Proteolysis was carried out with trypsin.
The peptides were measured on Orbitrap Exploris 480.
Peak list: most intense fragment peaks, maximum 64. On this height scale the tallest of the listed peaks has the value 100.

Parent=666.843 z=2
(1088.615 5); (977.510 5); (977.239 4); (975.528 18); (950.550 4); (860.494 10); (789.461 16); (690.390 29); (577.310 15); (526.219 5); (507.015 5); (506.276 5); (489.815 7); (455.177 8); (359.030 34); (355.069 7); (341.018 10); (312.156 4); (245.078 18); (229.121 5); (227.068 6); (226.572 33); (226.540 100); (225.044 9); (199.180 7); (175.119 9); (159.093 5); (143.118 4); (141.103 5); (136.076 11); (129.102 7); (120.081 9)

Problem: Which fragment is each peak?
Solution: 690.39 y(6)+, 975.53 y(9)+, 245.08 b(2)+, 789.46 y(7)+, 577.31 y(5)+, 136.08 imm Y, 860.49 y(8)+, 175.12 y(1)+, 455.18 b(4)-H2O+, 227.07 b(2)-H2O+, 1088.62 y(10)+, 506.28 y(4)+, 526.22 b(5)-H2O+

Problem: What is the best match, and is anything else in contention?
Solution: EDIDAVIAYAPR
Probability correct: 99%
Not ruled out: none in contention